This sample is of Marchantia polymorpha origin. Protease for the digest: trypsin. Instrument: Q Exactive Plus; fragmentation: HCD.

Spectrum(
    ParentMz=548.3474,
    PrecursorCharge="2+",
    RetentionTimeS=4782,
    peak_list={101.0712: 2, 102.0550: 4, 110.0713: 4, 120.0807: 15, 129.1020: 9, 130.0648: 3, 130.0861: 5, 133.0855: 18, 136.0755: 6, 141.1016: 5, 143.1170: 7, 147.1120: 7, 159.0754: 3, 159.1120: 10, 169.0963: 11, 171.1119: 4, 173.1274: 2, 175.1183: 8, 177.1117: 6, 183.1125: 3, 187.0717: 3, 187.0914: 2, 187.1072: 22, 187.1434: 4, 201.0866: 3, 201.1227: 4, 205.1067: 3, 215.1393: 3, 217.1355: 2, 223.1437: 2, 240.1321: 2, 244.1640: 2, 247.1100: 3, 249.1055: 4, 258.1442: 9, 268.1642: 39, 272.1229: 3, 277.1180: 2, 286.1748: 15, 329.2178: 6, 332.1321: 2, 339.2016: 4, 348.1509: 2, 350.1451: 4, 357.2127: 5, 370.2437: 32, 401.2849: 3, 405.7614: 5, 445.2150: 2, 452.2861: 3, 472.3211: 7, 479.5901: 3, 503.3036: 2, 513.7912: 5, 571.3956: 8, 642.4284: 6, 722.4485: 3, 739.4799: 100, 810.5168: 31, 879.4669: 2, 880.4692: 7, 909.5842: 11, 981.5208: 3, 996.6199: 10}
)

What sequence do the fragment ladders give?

A precursor at m/z 548.3474 with charge 2+ means a neutral mass of 1094.680 Da.

The y series is read from the C-terminus and starts from water plus a proton (19.018):
y1 175.1183: +156.1005 = R
y3 401.2849: +226.1666 = perhaps L/I + L/I
y4 472.3211: +71.0362 = A
y5 571.3956: +99.0745 = V
y6 642.4284: +71.0328 = A
y7 739.4799: +97.0515 = P
y8 810.5168: +71.0369 = A
y9 909.5842: +99.0674 = V
y10 996.6199: +87.0357 = S
Step from the final y ion to the whole peptide (MH+): 99.07 = V

The b series is read from the N-terminus and starts from a proton (1.007):
b2 187.1072: +186.0999 = a gap consistent with S + V
b3 286.1748: +99.0676 = V
b4 357.2127: +71.0379 = A

Combined: VSVAPAVA<226.1666>R. These steps give only the mass of each gap.

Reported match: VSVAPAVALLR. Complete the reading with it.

226.1666 = LL (calculated 226.168)
Its calculated mass is 1094.681 Da, and the precursor gives 1094.680.

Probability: 99%
Annotation: 143.12 (internal-VA-CO), 159.11 (a2), 169.10 (b2-H2O), 171.11 (internal-VA), 175.12 (y1), 187.11 (b2), 240.13 (internal-APA), 258.14 (internal-SVA), 268.16 (b3-H2O), 286.17 (b3), 329.22 (a4), 339.20 (b4-H2O), 357.21 (b4), 370.24 (y7^2), 401.28 (y3), 405.76 (y8^2), 452.29 (internal-PAVAL), 472.32 (y4), 571.40 (y5), 642.43 (y6), 722.45 (y7-NH3), 739.48 (y7), 810.52 (y8), 909.58 (y9), 996.62 (y10)